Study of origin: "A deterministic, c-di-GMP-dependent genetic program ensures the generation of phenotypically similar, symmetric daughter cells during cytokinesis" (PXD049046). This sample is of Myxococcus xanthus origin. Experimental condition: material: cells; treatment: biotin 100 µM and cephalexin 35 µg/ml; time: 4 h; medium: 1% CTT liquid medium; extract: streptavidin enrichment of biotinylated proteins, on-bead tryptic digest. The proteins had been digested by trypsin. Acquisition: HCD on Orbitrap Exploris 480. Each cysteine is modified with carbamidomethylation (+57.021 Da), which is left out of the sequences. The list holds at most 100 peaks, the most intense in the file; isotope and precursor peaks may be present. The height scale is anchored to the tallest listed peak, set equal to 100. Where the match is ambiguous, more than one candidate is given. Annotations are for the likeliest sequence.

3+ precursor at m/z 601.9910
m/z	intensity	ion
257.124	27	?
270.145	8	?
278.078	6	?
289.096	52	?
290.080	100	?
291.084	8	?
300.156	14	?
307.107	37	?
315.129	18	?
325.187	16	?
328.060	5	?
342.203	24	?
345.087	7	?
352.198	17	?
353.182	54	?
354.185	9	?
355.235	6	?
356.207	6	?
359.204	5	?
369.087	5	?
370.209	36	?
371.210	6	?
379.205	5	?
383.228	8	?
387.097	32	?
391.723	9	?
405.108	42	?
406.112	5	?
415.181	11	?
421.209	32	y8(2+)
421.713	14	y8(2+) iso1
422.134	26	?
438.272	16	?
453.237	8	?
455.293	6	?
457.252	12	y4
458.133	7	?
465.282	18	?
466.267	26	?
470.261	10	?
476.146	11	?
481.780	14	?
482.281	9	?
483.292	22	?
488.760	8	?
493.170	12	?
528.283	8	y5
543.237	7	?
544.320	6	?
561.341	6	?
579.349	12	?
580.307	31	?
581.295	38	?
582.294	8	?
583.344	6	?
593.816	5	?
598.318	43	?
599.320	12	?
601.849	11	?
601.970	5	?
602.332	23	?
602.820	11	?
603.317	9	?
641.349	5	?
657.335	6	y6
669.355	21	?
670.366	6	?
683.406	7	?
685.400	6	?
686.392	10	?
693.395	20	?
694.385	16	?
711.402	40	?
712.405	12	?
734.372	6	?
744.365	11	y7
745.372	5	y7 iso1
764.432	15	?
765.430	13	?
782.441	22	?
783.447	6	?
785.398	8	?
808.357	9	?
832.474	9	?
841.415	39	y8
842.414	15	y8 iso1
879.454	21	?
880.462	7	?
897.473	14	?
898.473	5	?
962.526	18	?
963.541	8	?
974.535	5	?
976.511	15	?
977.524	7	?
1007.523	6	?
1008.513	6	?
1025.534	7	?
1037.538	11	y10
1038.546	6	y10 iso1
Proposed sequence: STPVPATLPVPSEAPANR
Posterior probability: 90%
Modifications: none; Formula: C79H130N22O26; Calculated monoisotopic mass: 1802.9527 Da; Precursor mass error: -0.8 ppm; Taxon: Myxococcus xanthus; Measured neutral mass: 1802.951 Da